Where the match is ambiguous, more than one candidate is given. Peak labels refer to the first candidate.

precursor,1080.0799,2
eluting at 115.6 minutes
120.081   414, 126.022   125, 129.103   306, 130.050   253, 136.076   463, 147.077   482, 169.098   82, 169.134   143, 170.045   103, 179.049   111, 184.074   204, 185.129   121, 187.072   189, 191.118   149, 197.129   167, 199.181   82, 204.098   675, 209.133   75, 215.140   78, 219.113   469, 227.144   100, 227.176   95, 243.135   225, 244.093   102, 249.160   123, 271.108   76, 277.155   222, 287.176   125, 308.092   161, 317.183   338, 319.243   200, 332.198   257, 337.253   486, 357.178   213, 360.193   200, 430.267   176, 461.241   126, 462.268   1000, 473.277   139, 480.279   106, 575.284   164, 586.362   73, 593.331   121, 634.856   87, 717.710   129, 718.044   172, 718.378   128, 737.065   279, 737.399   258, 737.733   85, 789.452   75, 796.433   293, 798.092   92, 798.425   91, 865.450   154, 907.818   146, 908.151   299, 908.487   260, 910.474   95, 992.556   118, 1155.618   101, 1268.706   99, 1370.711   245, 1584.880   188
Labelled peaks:
* 147.077 = y1 +Q
* 204.098 = y2 +G
* 317.183 = y3 +L
* 430.267 = y4 +L
* 593.331 = y5 +Y
* 789.452 = y7 +PV
* 1584.880 = y15
* 219.113 = b2 +FA
* 332.198 = b3 +L
* 461.241 = b4 +E
* 575.284 = b5 +N
* 1370.711 = b13
* 865.450 = b16 2+ +PVY
* 130.050 = y1-NH3
* 187.072 = y2-NH3
* 191.118 = a2
* 357.178 = int(LEN)
* 360.193 = int(PVY)
* 473.277 = int(PVYL)
* 586.362 = int(PVYLL)
* 120.081 = F immonium
* 136.076 = Y immonium
Candidates:
- FALENPGTIRVGDPVYLLGQ - 99%
Mods: none
Calculated mass: 2158.1423 Da
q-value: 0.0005
Organism: Mus musculus
Measured neutral mass: 2158.145 Da

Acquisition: This sample is of Mus musculus origin. The experiment did not involve protease digestion of the sample. Fragment ions were generated by HCD.